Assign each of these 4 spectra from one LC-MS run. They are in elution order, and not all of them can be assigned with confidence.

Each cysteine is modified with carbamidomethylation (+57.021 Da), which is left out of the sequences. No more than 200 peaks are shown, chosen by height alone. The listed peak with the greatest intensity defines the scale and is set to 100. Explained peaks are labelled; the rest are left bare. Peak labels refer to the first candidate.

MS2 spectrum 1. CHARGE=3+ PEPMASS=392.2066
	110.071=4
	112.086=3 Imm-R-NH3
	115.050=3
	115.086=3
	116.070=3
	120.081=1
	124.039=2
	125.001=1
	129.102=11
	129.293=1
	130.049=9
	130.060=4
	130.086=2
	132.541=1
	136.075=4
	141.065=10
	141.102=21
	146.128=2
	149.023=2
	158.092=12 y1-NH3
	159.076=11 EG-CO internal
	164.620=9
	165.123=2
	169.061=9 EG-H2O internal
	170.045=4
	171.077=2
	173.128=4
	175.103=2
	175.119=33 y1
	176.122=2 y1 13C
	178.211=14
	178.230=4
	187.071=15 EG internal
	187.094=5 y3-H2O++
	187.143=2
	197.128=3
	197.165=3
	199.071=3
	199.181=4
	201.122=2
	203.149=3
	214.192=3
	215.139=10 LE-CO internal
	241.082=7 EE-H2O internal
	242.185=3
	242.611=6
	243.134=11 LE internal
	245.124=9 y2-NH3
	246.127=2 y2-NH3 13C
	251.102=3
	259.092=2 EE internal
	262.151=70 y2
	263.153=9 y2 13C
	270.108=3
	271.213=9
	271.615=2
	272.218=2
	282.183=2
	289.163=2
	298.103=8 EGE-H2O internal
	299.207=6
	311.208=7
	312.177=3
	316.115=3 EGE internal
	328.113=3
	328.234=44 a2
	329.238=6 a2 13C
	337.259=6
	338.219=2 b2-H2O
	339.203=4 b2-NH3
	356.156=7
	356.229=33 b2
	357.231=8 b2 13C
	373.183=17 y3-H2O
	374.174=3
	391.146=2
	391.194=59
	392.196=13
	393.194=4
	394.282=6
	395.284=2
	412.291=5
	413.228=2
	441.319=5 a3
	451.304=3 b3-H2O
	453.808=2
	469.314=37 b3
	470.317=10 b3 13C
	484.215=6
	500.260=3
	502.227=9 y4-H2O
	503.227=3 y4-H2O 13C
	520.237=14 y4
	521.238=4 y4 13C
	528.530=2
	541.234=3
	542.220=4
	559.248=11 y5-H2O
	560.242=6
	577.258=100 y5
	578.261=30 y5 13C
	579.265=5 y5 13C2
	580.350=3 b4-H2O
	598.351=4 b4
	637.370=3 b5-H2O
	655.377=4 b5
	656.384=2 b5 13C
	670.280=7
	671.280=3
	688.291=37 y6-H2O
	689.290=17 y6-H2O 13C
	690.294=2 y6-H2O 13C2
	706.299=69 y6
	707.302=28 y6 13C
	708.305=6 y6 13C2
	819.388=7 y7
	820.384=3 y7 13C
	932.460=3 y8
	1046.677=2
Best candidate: K(gg)LLEGEESR [99%]
Share of listed intensity explained: 69% | Precursor neutral mass: 1173.598 Da

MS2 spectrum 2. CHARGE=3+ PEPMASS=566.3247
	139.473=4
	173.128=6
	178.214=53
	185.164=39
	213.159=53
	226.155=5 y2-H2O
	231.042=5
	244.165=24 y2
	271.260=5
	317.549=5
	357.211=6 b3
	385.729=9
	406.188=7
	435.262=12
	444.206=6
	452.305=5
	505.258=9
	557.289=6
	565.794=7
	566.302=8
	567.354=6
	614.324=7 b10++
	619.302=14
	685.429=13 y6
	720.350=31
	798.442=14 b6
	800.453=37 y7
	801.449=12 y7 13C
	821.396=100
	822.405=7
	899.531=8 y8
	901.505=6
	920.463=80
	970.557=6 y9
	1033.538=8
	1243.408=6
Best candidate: KIDQK(gg)AVDSQILPK [65%]; else K(gg)IDQKAVDSQILPK [35%]
Precursor neutral mass: 1695.952 Da

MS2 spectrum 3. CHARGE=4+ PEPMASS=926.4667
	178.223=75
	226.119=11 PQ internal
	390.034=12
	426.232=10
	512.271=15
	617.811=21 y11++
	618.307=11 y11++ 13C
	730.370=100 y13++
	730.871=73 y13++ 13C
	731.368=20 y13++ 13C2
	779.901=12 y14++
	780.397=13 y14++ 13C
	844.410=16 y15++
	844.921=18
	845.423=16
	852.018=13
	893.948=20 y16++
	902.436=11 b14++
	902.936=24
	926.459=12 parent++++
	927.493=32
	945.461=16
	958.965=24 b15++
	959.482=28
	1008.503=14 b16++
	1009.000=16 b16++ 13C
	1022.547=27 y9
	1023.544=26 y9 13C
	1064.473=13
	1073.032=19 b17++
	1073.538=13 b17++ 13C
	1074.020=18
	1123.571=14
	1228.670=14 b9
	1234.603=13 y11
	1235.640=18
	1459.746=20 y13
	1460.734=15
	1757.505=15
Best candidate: RPPLK(gg)EFFVDDSEEIVEVPQPDPNQPKPEGR [90%]
Share of listed intensity explained: 59% | Precursor neutral mass: 3701.838 Da

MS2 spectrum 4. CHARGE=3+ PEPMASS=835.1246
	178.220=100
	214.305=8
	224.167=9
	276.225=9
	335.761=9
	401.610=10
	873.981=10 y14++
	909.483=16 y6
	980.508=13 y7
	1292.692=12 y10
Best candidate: SSSPTIALPMLLQALALSK(gg)EYR [60%]; else other [40%]
Precursor neutral mass: 2502.352 Da

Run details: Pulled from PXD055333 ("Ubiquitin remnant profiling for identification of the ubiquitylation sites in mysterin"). The biological material was derived from Homo sapiens. Protein cleavage by trypsin. Instrument and fragmentation method: Orbitrap Fusion Lumos, HCD.